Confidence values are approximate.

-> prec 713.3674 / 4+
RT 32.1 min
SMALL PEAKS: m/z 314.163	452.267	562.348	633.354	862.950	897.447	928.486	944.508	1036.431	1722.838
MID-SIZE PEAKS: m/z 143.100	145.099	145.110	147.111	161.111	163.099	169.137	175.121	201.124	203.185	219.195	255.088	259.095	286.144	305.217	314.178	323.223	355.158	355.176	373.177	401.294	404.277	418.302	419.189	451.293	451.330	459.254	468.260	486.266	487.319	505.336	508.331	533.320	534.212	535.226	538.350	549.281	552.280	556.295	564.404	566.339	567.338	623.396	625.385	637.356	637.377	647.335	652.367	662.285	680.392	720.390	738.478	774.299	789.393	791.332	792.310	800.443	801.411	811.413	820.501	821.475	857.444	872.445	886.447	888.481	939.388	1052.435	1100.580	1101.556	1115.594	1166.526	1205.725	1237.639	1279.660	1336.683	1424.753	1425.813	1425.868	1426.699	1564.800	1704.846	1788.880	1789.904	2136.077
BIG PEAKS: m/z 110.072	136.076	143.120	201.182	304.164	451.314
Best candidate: (+304.21)-EDVHSVEHVLDSAAQEYADK(+304.21)
Match confidence: 99%
Modified residues: an iTRAQ 8-plex tag on the N-terminus and an iTRAQ 8-plex tag on K20; Chemical formula: C109[13C]14H192N32[15N]2O43; Calculated monoisotopic mass: 2849.4293 Da; Precursor neutral mass: 2849.440 Da; Stretches of unproven order: E1-D2, V3-S5, E7-V9, L10-D11, S12-A13, Q15-E16
Annotation:
* 110.072 = H immonium
* 136.076 = Y immonium
* 451.314 = y1
* 486.266 = b6^2+
* 549.281 = b2
* 566.339 = y2
* 637.377 = y3
* 800.443 = y4
* 872.445 = b5
* 897.447 = b14^2+
* 1336.683 = b9
* 1564.800 = b11
* 1704.846 = b13-H2O
* 1722.838 = b13

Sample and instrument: Sample from Arachis hypogaea. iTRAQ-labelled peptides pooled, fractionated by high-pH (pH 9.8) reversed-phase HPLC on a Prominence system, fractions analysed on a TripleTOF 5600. The proteins underwent trypsin digestion. Instrument of acquisition: TripleTOF 5600.